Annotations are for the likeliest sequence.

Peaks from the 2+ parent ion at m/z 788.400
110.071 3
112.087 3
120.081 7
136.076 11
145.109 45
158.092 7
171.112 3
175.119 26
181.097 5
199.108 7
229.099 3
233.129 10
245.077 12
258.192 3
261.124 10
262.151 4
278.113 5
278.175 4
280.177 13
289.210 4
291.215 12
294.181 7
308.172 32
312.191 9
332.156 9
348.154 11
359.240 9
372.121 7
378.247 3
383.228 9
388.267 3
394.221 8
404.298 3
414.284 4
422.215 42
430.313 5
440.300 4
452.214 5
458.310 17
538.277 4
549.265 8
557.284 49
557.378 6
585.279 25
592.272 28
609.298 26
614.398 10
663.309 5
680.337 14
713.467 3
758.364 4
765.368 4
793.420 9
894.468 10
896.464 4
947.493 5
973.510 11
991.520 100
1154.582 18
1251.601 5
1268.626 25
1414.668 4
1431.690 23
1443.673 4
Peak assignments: 175.119 y_1 | 262.151 y_2 | 609.298 y_5 | 680.337 y_6 | 793.420 y_7 | 894.468 y_8 | 991.520 y_9 | 1154.582 y_10 | 1268.626 y_11 | 308.172 b_1 | 422.215 b_2 | 585.279 b_3 | 896.464 b_6 | 158.092 y_1-NH3 | 332.156 y_3-NH3 | 592.272 y_5-NH3 | 663.309 y_6-NH3 | 973.510 y_9-H2O | 1251.601 y_11-NH3 | 765.368 b_5-H2O | 280.177 a_1 | 394.221 a_2 | 557.284 a_3 | 171.112 PT-CO internal | 181.097 PT-H2O internal | 199.108 PT internal | 233.129 YP-CO internal | 261.124 YP internal | 278.113 NY internal | 294.181 PTL-H2O internal | 312.191 PTL internal | 348.154 PYS internal | 383.228 PTLA internal | 112.087 immonium R-NH3 | 136.076 immonium Y | 145.109 intact tag
First choice: (itraq4)-YNYPTLAPYSSR [0.99]
Modifications: an iTRAQ 4-plex tag on the N-terminus | Matched intensity: 77% | Bond coverage: 9 of 11 | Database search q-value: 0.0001 | From protein: Tektin-3 (Tekt3, Q6X6Z7) | Location: 60-71 | Organism: Mus musculus | Precursor neutral mass: 1574.785 Da | Specificity: one end was not made by the enzyme | Order not fixed by the main ion series: P8-S10

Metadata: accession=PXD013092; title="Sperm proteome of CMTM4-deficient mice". The sample comes from Mus musculus. Sample conditions: material: sperm; itraq mix: Cmtm4 knockout and wild type. Enzyme: trypsin. The mass spectrometer used for acquisition was Q Exactive.